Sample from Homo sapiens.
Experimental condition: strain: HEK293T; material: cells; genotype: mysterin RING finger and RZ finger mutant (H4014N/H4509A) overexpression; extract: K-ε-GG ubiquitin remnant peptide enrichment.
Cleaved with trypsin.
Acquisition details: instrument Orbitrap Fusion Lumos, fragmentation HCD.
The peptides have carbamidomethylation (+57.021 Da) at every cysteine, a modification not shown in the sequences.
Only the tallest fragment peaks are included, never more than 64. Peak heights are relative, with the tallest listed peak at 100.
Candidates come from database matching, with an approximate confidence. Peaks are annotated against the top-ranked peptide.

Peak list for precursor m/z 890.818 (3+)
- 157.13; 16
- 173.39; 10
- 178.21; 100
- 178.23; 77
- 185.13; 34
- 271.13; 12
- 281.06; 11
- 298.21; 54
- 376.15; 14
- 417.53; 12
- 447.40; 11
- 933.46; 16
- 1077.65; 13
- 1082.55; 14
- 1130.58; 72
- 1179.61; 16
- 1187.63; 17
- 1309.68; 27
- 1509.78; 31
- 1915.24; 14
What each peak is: a2 157.13 | b2 185.13 | b3 298.21 | int PDY 376.15 | y19++ 1130.58 | y11 1309.68 | y13 1509.78
Top candidate: ALLLPDYYLVTVMLSGIKCPTFR
Reliability: low, 60%
Other contenders: none of these (low, 40%)
Measured neutral mass: 2669.432 Da